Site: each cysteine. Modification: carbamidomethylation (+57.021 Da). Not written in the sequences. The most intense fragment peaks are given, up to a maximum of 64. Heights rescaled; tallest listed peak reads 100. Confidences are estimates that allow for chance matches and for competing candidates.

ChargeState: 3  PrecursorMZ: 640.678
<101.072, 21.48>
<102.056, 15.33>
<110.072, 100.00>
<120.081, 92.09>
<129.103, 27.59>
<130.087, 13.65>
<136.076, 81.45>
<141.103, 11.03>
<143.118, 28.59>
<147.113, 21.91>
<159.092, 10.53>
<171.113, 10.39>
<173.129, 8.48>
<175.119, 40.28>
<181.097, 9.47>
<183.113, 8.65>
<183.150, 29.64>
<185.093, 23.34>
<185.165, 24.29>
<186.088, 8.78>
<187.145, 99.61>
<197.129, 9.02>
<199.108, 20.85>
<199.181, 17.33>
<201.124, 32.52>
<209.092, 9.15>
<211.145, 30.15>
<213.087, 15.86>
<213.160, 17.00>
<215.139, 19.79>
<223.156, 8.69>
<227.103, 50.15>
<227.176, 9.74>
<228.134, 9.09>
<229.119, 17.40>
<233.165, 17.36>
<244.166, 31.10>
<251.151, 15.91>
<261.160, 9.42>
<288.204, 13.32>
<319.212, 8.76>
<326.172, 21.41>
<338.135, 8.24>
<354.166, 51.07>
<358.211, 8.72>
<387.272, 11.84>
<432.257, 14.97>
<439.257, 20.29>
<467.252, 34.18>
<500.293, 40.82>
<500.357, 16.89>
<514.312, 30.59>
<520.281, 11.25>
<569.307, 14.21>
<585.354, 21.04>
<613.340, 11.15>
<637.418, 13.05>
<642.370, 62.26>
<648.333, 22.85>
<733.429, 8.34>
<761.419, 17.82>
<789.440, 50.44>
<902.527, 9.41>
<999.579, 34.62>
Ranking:
#1 [Gln->pyro-Glu]-QEILVEPEPLFGAPK[GG]R	99%
Mods: cyclisation to pyroglutamate on the N-terminus and a diglycine remnant of ubiquitin on K15 | Calculated mass: 1919.0153 Da | Cleavages seen: 10 of 15 | From protein: UBX domain-containing protein 7 (UBXN7, O94888) | Protein's organism: Homo sapiens | Precursor neutral mass: 1919.012 Da | Residues the ladder does not order: Q1-I3, V5-E6, P7-E8, P14-K15
Ions assigned: 101.07 [Q immonium] | 102.06 [E immonium] | 120.08 [F immonium] | 175.12 [y1] | 213.09 [a2] | 326.17 [a3] | 354.17 [b3] | 358.21 [int. PLF] | 439.26 [a4] | 467.25 [b4] | 500.29 [y8++] | 514.31 [y3] | 585.35 [y4] | 613.34 [y10++] | 642.37 [y5] | 789.44 [y6] | 902.53 [y7] | 999.58 [y8]

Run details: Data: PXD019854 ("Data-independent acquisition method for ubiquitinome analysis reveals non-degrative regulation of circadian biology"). The specimen is from Homo sapiens. The sample: strain: U2OS; material: cells; treatment: MG132 (proteasome inhibitor); dose: 10 µM; time: 4 h; medium: DMEM with 10% fetal bovine serum; extract: diGly (K-ε-GG) antibody enrichment; fraction: pool P2. Protease used: trypsin. The mass spectrometer used was Q Exactive, with HCD as the fragmentation method.